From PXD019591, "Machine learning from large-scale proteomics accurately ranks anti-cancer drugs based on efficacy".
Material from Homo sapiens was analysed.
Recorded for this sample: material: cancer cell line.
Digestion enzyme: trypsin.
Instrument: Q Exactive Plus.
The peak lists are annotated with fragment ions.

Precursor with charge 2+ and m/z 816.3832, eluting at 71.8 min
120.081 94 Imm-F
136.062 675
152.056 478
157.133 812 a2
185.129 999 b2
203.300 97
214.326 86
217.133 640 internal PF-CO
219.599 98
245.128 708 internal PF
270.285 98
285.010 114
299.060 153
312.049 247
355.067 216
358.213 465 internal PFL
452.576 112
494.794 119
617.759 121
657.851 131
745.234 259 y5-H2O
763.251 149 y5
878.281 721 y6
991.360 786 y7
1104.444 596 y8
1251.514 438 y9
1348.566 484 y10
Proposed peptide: ALVPFLLDEDY(ph)EK (prob. 0.99)
PTMs: phosphorylation on Y11 | Elemental formula: C73H111N14O26P | Monoisotopic mass: 1630.7532 Da | Share of listed intensity explained: 72% | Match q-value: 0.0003 | Organism: Homo sapiens